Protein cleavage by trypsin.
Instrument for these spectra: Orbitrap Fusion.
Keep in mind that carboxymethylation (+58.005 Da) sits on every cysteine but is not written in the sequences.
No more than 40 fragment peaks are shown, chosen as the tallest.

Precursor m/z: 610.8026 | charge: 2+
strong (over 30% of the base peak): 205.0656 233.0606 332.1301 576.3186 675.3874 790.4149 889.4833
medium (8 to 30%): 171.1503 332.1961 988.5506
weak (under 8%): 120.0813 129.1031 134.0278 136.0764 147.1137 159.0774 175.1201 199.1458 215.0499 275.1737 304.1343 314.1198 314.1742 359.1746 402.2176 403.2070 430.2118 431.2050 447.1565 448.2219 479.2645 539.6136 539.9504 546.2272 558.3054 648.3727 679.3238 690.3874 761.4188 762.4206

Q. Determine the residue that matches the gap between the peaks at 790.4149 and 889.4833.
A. The match is valine (V): gap 99.0684, residue mass 99.0684.

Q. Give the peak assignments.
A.
233.0606 → b2
576.3186 → y6
889.4833 → y9
790.4149 → y8
205.0656 → a2
332.1301 → b3
675.3874 → y7
988.5506 → y10
332.1961 → y4
171.1503 → int(VV-28)
314.1742 → int(VVD)
430.2118 → int(PFGGA)
546.2272 → b5
134.0278 → a1
147.1137 → y1
199.1458 → int(VV)
314.1198 → b3-18
129.1031 → y1-18
215.0499 → b2-18
359.1746 → int(PFGG)
479.2645 → y5
304.1343 → a3
275.1737 → y3
120.0813 → imm F

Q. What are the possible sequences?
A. CAVVDVPFGGAK
Probability correct: 99%

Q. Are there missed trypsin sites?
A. Count: 0.

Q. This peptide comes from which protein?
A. Glutamate dehydrogenase 1, mitochondrial (Glud1, P26443), residues 172 to 183.

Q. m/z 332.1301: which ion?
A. The peak at m/z 332.1301 comes from b3, that is, the first 3 residues (CAV), charge 1+.